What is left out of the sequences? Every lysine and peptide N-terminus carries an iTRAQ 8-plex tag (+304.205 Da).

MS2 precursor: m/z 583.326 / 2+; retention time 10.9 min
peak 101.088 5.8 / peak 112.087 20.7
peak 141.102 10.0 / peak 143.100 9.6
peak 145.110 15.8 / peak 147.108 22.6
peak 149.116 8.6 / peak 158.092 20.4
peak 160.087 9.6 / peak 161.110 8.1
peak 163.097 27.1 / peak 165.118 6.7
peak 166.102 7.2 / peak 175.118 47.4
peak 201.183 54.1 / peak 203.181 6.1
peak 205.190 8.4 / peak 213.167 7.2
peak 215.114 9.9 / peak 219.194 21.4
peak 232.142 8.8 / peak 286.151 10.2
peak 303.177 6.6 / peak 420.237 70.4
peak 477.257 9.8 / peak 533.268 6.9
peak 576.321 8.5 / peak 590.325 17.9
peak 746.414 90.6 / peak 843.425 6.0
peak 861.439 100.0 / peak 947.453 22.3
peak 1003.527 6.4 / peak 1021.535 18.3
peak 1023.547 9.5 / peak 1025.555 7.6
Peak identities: 746.414: y(8); 420.237: b(1); 175.118: y(1); 112.087: R-17 immonium; 158.092: y(1)-17; 590.325: y(6); 286.151: y(3)-17; 215.114: y(2)-17; 477.257: b(2); 232.142: y(2); 576.321: b(3); 303.177: y(3)
Likeliest peptide: DGVSTVAGR (0.99)
Mods: only the fixed ones
Elemental formula: C41[13C]7H84N15[15N]O17
Bonds covered: 6 of 8
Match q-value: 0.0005
Source protein: Synuclein alpha (A0A3Q1FHS4)
Taxon: Acanthochromis polyacanthus
Neutral mass: 1164.637 Da
Order taken from the database: S4-V6

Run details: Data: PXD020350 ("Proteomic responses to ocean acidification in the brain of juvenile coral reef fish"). Organism of origin: Acanthochromis polyacanthus. The proteins underwent trypsin digestion. Tandem mass spectra were obtained on Q Exactive HF.